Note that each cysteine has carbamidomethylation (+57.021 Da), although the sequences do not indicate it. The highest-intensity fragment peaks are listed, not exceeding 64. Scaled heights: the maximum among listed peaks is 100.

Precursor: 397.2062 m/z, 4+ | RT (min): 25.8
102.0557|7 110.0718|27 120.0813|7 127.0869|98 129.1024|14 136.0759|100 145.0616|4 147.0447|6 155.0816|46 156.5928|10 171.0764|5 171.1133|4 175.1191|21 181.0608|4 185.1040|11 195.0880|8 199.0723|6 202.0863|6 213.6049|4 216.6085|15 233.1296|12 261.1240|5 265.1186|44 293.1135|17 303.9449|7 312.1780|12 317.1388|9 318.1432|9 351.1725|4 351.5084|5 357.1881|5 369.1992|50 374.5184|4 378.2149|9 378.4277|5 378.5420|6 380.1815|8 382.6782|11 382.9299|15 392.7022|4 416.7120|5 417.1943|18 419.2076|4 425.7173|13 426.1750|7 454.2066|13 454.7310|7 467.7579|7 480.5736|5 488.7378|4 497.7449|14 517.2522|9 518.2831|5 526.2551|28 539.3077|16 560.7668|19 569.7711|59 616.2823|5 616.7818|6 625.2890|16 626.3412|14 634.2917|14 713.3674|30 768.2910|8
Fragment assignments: 110.0718 [imm. H], 120.0813 [imm. F], 129.1024 [y1-H2O+], 312.1780 [y9+++], 317.1388 [b2+], 318.1432 [b5-NH3++], 378.2149 [y11+++], 392.7022 [prec-H2O++++], 419.2076 [b11+++], 454.2066 [b3+], 467.7579 [y9++], 480.5736 [b13+++], 518.2831 [y10++], 626.3412 [y12-H2O++], 634.2917 [b5-H2O+]
Proposed peptide: CRHPTGGSFVRPSK
Match probability: 90%
Runners-up: none close
PTMs: only the fixed ones | Chemical formula: C67H108N24O19S | Explained intensity: 16% | Cleavages seen: 6 of 13 | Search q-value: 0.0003

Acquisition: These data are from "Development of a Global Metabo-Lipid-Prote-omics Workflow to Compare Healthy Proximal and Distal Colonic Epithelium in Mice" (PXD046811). The sample comes from Mus musculus. The sample: genotype: wild type; health: healthy. Cleavage enzyme: trypsin. These are HCD spectra acquired on Q Exactive HF-X.